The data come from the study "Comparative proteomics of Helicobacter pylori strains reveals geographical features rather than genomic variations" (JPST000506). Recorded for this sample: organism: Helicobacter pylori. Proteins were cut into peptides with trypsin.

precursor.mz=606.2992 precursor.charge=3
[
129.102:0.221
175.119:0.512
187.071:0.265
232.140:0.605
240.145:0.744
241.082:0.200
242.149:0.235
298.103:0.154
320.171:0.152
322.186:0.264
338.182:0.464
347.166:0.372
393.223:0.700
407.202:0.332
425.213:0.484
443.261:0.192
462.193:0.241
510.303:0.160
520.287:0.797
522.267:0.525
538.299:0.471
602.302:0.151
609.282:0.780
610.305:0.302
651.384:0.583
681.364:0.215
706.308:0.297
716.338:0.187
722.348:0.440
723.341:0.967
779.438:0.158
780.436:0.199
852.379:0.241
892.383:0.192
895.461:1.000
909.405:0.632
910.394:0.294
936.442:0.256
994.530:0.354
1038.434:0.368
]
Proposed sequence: SLHSIIQEGENSEAFR
ID confidence: confident
Elemental formula: C77H121N23O28; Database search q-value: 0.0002
Interpreted peaks: y1 = 175.12 | internal EG = 187.07 | internal IQ = 242.15 | b3-H2O = 320.17 | y2 = 322.19 | b3 = 338.18 | y3 = 393.22 | b4-H2O = 407.20 | b4 = 425.21 | a5 = 510.30 | b5-H2O = 520.29 | y4 = 522.27 | b5 = 538.30 | b6 = 651.38 | y6-NH3 = 706.31 | y6 = 723.34 | b7 = 779.44 | y7 = 852.38 | y8-NH3 = 892.38 | y8 = 909.41 | y8 13C = 910.39